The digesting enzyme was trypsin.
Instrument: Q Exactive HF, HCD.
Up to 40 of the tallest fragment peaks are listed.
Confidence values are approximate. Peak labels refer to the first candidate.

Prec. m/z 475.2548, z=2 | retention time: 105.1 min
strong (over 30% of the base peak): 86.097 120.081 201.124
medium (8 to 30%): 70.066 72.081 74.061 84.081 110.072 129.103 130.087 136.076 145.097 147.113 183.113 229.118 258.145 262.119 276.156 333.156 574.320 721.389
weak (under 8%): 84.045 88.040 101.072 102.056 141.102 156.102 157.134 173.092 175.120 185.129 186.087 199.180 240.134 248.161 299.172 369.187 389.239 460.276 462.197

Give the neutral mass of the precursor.
Using (m/z − 1.00728) × 2, the mass is 948.495 Da.

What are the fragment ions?
147.113 → y1
276.156 → y2
389.239 → y3
460.276 → y4
574.320 → y5
721.389 → y6
229.118 → b2
129.103 → y1-H2O
130.087 → y1-NH3
258.145 → y2-H2O
88.040 → a1
201.124 → a2
157.134 → int AI-CO
185.129 → int AI
186.087 → int NA
262.119 → int FN
299.172 → int NAI
333.156 → int FNA
84.045 → immonium E-H2O
84.081 → immonium K-NH3
86.097 → immonium L/I
102.056 → immonium E
120.081 → immonium F

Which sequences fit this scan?
DLFNAIEK
P(correct): 99%

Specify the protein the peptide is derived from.
Peroxisomal catalase 1 (ctl-2, Q27487, Caenorhabditis elegans), residues 260 to 267.

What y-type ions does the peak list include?
y1, y2, y3, y4, y5 and y6.

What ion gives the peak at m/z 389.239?
m/z 389.239 is identified as y3, representing the last 3 residues (IEK), charge 1+.